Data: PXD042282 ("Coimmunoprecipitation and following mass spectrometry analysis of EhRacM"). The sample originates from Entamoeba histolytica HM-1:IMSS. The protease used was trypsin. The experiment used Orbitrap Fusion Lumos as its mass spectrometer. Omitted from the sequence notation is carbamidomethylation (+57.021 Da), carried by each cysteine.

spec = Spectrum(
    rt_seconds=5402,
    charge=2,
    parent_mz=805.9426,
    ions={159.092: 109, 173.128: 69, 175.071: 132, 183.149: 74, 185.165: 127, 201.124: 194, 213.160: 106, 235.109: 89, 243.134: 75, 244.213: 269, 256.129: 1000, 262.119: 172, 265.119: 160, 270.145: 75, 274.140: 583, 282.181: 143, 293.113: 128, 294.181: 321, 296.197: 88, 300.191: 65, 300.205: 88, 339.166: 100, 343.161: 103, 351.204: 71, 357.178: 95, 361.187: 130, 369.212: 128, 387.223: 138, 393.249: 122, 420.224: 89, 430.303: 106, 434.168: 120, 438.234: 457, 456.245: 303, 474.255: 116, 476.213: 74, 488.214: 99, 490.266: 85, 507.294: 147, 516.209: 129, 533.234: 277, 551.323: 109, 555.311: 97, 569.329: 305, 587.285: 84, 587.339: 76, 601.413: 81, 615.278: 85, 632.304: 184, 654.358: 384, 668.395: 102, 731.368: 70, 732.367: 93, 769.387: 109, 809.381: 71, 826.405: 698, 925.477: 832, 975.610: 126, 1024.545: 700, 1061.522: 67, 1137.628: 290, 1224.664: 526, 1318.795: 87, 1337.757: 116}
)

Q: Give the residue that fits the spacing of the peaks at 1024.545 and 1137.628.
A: The residue matching the gap of 113.083 is leucine or isoleucine (L/I), residue mass 113.084.

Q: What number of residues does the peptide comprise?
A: A total of 15 residues.

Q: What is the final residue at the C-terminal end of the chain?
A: K = lysine.

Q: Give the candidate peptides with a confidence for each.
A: SSVLSLVVGDFNVFK (prob. 0.99)

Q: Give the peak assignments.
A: 294.18 = y2+ | 393.25 = y3+ | 507.29 = y4+ | 654.36 = y5+ | 769.39 = y6+ | 826.41 = y7+ | 925.48 = y8+ | 1024.55 = y9+ | 1137.63 = y10+ | 1224.66 = y11+ | 1337.76 = y12+ | 175.07 = b2+ | 274.14 = b3+ | 387.22 = b4+ | 474.26 = b5+ | 587.34 = b6+ | 490.27 = y4-NH3+ | 809.38 = y7-NH3+ | 256.13 = b3-H2O+ | 369.21 = b4-H2O+ | 456.25 = b5-H2O+ | 668.40 = b7-H2O+ | 173.13 = internal-LS-CO | 185.17 = internal-VL-CO | 201.12 = internal-LS | 213.16 = internal-VL | 262.12 = internal-FN | 282.18 = internal-SVL-H2O | 300.19 = internal-SVL | 361.19 = internal-FNV | 434.17 = internal-GDFN | 476.21 = internal-DFNV